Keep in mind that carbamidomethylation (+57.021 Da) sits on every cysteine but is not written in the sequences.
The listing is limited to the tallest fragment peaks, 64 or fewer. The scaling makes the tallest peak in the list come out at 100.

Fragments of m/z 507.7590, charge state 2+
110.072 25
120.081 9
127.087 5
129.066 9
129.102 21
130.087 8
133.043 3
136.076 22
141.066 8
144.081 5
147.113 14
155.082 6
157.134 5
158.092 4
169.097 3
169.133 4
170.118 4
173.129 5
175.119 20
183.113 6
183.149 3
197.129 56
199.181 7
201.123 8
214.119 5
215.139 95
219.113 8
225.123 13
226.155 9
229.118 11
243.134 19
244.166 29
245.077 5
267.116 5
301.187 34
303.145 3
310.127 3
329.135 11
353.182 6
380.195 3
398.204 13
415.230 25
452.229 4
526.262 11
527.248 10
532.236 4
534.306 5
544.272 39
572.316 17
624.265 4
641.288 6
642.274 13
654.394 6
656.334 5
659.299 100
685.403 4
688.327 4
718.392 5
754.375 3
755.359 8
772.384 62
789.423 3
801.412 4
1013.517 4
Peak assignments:
y1+ 147.113
y2+ 244.166
y3+ 301.187
y4+ 415.230
y5+ 544.272
y6+ 659.299
y7+ 772.384
b2+ 243.134
y1-H2O+ 129.102
y1-NH3+ 130.087
y2-H2O+ 226.155
y4-NH3+ 398.204
y5-H2O+ 526.262
y5-NH3+ 527.248
y6-H2O+ 641.288
y6-NH3+ 642.274
y7-H2O+ 754.375
y7-NH3+ 755.359
b2-H2O+ 225.123
a2+ 215.139
internal GP-CO 127.087
internal GP 155.082
internal LD-CO 201.123
internal LD 229.118
internal DE 245.077
Leading candidate: ELLDENGPK
Confidence: 99%
Alternative assignments: none found
Modifications: none; Formula: C43H71N11O17; Calculated monoisotopic mass: 1013.5029 Da; Matched intensity: 64%; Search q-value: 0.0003

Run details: Organisms in this study: Spodoptera frugiperda and Trichoplusia ni. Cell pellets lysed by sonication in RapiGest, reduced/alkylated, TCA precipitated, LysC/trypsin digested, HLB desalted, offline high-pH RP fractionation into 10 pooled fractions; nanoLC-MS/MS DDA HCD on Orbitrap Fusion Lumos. Conditions of this sample: strain: Sf21; material: cells; extract: tryptic peptides, high pH reversed-phase prefractionated; method: MaxQuant Andromeda peak list, HCD FTMS. The sample was digested using trypsin. Processing: isotope clusters collapsed and converted to charge 1; other peaks left as measured.